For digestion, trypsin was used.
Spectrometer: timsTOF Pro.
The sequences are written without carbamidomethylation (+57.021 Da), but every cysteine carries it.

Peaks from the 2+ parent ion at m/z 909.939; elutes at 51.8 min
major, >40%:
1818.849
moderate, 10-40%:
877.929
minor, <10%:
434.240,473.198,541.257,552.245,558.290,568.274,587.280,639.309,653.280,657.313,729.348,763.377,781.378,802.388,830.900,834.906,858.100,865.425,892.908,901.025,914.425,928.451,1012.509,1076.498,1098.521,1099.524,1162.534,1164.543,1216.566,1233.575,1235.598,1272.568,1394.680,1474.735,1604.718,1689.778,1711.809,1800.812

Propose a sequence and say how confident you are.
- ASGEQLASFFKTEM[Oxidation]EK - firm

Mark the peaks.
1818.849 prec
877.929 prec-CH4SO²⁺
1162.534 y9
1233.575 y10
1474.735 y12
781.378 y6
928.451 y7
653.280 y5
802.388 y13²⁺
657.313 b7
865.425 y15-H2O²⁺
763.377 y6-H2O
568.274 b6-H2O
1216.566 y10-NH3
473.198 b5
729.348 y12-NH3²⁺
830.900 y14²⁺
639.309 b7-H2O

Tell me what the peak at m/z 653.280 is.
The ion observed at m/z 653.280 is y5. It represents the last 5 residues (TEMEK), charge 1+.

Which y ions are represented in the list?
y5, y6, y7, y9, y10, y12, y13 and y14.

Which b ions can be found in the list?
b5 and b7.

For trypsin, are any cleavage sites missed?
1, on the C-terminal side of K11.